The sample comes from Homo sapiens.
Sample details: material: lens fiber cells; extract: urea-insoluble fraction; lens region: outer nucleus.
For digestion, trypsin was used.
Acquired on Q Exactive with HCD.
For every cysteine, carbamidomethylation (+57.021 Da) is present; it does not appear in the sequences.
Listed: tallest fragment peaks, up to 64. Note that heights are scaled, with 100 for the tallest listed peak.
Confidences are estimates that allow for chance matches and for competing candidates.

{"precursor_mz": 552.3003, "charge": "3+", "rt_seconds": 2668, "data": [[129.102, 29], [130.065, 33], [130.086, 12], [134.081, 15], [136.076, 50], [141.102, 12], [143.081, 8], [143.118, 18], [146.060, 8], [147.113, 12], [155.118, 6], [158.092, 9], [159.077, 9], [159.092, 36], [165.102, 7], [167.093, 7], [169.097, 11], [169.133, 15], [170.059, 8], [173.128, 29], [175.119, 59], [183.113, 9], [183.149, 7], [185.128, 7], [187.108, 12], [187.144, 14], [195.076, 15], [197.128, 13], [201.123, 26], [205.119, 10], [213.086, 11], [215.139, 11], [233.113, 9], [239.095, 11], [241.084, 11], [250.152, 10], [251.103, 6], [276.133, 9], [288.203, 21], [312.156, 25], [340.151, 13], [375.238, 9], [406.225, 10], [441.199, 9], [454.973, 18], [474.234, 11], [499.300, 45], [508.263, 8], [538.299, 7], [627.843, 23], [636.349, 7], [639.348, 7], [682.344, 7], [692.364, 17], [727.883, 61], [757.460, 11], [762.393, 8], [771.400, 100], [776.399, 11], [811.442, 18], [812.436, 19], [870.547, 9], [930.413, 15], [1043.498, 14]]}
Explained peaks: 175.119 = y_1; 288.203 = y_2; 499.300 = y_4; 250.152 = y_4^2; 627.843 = y_10^2; 692.364 = y_11^2; 727.883 = y_12^2; 771.400 = y_13^2; 201.123 = b_2; 930.413 = b_8; 1043.498 = b_9; 158.092 = y_1-NH3; 762.393 = y_13-H2O^2; 183.113 = b_2-H2O; 173.128 = a_2; 159.077 = int(SA)
Shortlist:
1. LSAEERDQ[Deamidated]LLPNLR, fairly high, 95%
Bonds covered: 9 of 13
Taxon: Homo sapiens
Residues the ladder does not order: E5-Q8, P11-N12